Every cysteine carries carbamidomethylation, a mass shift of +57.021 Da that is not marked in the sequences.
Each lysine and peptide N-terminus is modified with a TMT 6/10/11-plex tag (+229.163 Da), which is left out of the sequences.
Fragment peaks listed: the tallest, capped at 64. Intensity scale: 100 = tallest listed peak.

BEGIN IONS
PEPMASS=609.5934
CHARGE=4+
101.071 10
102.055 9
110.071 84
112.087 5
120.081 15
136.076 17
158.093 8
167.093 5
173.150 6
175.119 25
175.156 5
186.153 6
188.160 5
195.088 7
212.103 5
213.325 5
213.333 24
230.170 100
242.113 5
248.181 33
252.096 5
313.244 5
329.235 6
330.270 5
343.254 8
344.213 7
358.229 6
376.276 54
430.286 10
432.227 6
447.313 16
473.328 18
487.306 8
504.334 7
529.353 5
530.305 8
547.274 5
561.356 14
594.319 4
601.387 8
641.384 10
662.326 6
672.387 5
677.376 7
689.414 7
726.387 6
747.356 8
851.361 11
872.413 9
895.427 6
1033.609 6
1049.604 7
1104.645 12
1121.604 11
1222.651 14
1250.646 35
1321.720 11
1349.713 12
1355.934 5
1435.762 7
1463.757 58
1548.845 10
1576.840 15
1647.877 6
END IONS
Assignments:
376.276: y1
447.313: y2
561.356: y3
689.414: y4
1121.604: b6
1250.646: b7
1349.713: b8
1463.757: b9
1576.840: b10
1647.877: b11
430.286: y2-NH3
672.387: y4-NH3
1222.651: a7
1321.720: a8
1435.762: a9
1548.845: a10
101.071: Q immonium
102.055: E immonium
230.170: cleaved tag
Best match: TCSGEKEVNLAVQNAK
Estimated confidence: 99%
Chemical formula: C95[13C]12H182N25[15N]3O33S
Share of listed intensity explained: 47%
From protein: 4-trimethylaminobutyraldehyde dehydrogenase (ALDH9A1, P49189)
Measured neutral mass: 2434.344 Da
Specificity: one end was not made by the enzyme

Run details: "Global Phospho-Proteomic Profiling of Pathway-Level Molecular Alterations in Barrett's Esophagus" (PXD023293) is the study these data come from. Sample species: Homo sapiens. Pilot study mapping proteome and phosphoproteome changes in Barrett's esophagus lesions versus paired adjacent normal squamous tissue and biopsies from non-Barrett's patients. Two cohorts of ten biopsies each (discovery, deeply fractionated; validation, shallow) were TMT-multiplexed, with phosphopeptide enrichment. Recorded for this sample: material: esophageal biopsy; multiplexed: Barrett's esophagus, paired adjacent normal and non-Barrett's control biopsies. Proteins were proteolysed with trypsin. For these measurements the instrument was Q Exactive HF-X. Peaks come from MaxQuant's processed lists, in which most multiply charged fragments are given as 1+.